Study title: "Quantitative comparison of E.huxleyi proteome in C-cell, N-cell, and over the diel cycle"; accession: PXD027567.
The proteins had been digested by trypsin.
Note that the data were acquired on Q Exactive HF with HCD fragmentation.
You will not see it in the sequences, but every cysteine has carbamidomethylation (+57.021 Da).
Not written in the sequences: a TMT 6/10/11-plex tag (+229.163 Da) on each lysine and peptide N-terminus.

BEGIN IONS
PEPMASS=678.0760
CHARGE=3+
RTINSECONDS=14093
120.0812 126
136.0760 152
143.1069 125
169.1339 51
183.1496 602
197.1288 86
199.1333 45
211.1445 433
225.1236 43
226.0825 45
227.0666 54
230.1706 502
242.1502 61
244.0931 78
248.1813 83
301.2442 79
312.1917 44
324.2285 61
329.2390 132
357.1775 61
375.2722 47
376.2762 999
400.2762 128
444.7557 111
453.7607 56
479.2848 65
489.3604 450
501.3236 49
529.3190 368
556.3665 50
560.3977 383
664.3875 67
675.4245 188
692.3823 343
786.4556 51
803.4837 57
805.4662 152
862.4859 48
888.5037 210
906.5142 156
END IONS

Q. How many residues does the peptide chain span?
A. Length: 14 residues.

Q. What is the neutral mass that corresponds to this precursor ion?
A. 2031.206 Da, obtained as 3 × (m/z − 1.00728).

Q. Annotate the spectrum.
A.
ion	m/z
y1 +K	376.2762
y2 +L	489.3604
y3 +A	560.3977
y4 +D	675.4245
y5 +Q	803.4837
b1 +V	329.2390
b2 +A	400.2762
b3 +E	529.3190
b4 +Y	692.3823
b5 +L	805.4662
b6 +T	906.5142
y5-NH3	786.4556
b6-H2O	888.5037
a1	301.2442
a3	501.3236
a4	664.3875
int PL-CO	183.1496
int PL	211.1445
int LQ	242.1502
int QD	244.0931
int LTP	312.1917
int PLL	324.2285
int LQD	357.1775
Y immonium	136.0760
whole tag	230.1706

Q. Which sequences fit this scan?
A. VAEYLTPLLQDALK (99%)